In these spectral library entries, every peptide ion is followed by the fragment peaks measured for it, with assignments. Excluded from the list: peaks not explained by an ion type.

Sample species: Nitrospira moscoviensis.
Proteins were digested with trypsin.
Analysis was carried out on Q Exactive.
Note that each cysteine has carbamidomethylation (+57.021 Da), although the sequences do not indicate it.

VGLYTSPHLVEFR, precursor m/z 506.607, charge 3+
BEGIN PEAKS
110.071 | 42.86 (imm(H))
120.081 | 45.59 (imm(F))
129.102 | 28.42 (a2)
136.075 | 100.00 (imm(Y))
157.097 | 20.03 (b2)
175.118 | 56.21 (y1)
235.118 | 28.79 (int. PH)
251.149 | 23.21 (int. HL)
265.118 | 17.38 (int. YT)
322.185 | 36.46 (y2)
400.723 | 52.92 (y6(2+))
449.247 | 43.66 (y7(2+))
550.296 | 23.45 (y4)
663.379 | 45.93 (y5)
800.432 | 25.16 (y6)
897.478 | 43.14 (y7)
1085.567 | 15.54 (y9)
END PEAKS
Estimated probability: 0.99

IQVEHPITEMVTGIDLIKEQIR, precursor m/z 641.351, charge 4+
BEGIN PEAKS
183.110 | 17.57 (int. VT-H2O)
183.148 | 46.61 (int. PI-CO)
201.123 | 34.28 (int. VT)
211.144 | 18.73 (int. PI)
225.123 | 24.99 (b2-NH3)
231.095 | 23.97 (int. TE)
242.148 | 81.93 (b2)
249.097 | 17.41 (int. EH-H2O)
267.108 | 24.07 (int. EH)
366.177 | 40.28 (int. VEH)
441.232 | 30.76 (int. PITE)
507.805 | 27.25 (y8(2+))
545.303 | 47.31 (y4)
592.852 | 19.12 (y10(2+))
607.319 | 20.62 (b5)
643.374 | 60.21 (y11(2+))
673.398 | 100.00 (y5)
786.481 | 71.58 (y6)
873.467 | 27.00 (y15(2+))
899.566 | 38.13 (y7)
978.533 | 22.99 (y17(2+))
1014.585 | 78.71 (y8)
1047.538 | 20.32 (b9)
1184.694 | 44.09 (y10)
1285.734 | 57.32 (y11)
END PEAKS
Estimated probability: 0.99

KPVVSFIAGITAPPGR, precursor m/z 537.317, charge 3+
BEGIN PEAKS
120.080 | 18.74 (imm(F))
145.097 | 9.81 (int. TA-CO)
173.091 | 7.50 (int. TA)
175.118 | 16.78 (y1)
197.128 | 10.71 (int. PV)
213.626 | 33.35 (y4(2+))
312.165 | 6.89 (y3-NH3)
329.192 | 21.13 (y3)
409.217 | 16.92 (y4-NH3)
426.244 | 100.00 (y4)
497.280 | 34.06 (y5)
598.327 | 60.69 (y6)
658.388 | 32.45 (b6)
768.431 | 15.23 (y8)
771.471 | 19.69 (b7)
899.530 | 31.98 (b9)
END PEAKS
Estimated probability: 0.99